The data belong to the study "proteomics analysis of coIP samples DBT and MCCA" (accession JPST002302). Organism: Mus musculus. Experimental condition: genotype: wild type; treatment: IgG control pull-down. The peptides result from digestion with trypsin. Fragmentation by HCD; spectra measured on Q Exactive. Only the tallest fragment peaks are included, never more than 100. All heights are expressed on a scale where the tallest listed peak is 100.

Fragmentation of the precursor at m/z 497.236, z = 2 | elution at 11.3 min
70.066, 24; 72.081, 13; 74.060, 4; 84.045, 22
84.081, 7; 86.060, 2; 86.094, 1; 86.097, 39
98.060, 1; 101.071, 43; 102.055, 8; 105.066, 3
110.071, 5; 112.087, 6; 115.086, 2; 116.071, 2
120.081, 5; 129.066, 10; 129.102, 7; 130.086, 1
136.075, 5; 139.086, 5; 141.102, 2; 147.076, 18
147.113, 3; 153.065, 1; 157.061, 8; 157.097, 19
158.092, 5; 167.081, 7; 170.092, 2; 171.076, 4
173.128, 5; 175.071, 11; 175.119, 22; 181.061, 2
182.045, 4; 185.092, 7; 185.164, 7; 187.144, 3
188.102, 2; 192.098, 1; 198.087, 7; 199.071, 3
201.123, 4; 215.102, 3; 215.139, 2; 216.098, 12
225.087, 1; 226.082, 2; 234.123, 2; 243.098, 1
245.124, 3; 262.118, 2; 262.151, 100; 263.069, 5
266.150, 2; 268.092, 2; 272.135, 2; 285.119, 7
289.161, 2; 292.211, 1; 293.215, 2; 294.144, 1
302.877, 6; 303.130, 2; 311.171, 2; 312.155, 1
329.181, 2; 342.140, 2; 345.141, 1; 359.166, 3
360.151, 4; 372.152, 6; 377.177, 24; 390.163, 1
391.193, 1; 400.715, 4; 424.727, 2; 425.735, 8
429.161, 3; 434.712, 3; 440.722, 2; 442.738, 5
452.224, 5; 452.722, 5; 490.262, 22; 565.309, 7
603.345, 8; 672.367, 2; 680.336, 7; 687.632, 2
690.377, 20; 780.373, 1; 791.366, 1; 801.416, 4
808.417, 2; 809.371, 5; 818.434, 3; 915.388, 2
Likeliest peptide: [Delta:H(2)C(2)]-ASEDIYNR, probability 0.70
Measured neutral mass: 992.457 Da
Assigned peaks:
175.119  y1
289.161  y2
452.224  y3
565.309  y4
680.336  y5
809.371  y6
98.060  b1
185.092  b2
429.161  b4
158.092  y1-NH3
272.135  y2-NH3
791.366  y6-H2O
167.081  b2-H2O
70.066  a1
157.097  a2
84.045  immonium E-H2O
86.097  immonium L/I
102.055  immonium E
112.087  immonium R-NH3
136.075  immonium Y